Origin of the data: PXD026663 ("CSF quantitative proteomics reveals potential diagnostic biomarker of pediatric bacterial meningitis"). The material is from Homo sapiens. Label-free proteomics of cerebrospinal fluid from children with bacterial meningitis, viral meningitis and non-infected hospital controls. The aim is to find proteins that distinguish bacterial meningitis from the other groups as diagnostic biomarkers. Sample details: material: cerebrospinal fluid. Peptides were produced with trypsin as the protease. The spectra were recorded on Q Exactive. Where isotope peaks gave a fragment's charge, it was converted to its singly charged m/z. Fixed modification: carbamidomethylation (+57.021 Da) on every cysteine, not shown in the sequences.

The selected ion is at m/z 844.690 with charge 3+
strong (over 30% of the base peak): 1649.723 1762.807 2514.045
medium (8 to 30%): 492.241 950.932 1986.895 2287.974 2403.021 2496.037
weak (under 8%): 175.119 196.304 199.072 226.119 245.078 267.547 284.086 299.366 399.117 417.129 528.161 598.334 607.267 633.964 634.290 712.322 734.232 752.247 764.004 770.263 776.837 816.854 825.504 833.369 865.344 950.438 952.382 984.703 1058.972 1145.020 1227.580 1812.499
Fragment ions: y1 175.119, b2 245.078, b3-H2O 284.086, b4-H2O 399.117, b4 417.129, y3 492.241, b5-H2O 528.161, y4 607.267, y11++ 712.322, b7-H2O 752.247, b7 770.263, y12++ 776.837, y13-NH3++ 816.854, y6 865.344, y15++ 950.438, y15++ isotope 950.932, y7 952.382, y13 1649.723, y14 1762.807, y16 1986.895, y19 2287.974, y20 2403.021
Proposed peptide: EN(deam)GDESHLPERDSLSEEDWMR [95%]
Chemical formula: C103H154N30O43S | Theoretical neutral mass: 2531.0507 Da | Intensity explained: 71% | Cleavages seen: 14 of 20 | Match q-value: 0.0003 | From protein: Secretogranin-2 (SCG2, P13521) | Organism: Homo sapiens | Observed mass: 2531.048 Da | Order not fixed by the main ion series: G3-D4, R11-L14, W19-M20